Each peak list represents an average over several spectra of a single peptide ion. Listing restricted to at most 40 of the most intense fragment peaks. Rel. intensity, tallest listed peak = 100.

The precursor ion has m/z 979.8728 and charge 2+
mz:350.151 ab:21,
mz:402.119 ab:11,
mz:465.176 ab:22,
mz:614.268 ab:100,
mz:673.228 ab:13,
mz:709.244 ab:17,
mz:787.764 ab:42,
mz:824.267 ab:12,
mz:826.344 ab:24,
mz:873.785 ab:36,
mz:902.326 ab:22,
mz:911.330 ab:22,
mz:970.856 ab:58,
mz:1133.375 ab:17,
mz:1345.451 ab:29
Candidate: VIGDGGDPDGHDDEDDGHH
Estimated confidence: 0.99
Modifications: none; Chemical formula: C77H107N25O36; Intensity explained: 93%; Cleavages seen: 9 of 18
Peak identities: y3 (350.151), y4 (465.176), b7 (614.268), y12^2 (673.228), y6 (709.244), y15^2 (787.764), y7 (824.267), b9 (826.344), y17^2 (873.785), b18^2 (902.326), parent-H2O^2 (970.856), y10 (1133.375), y12 (1345.451)

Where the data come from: Taxonomy: Zea mays. The technique used to fragment the peptides was CID.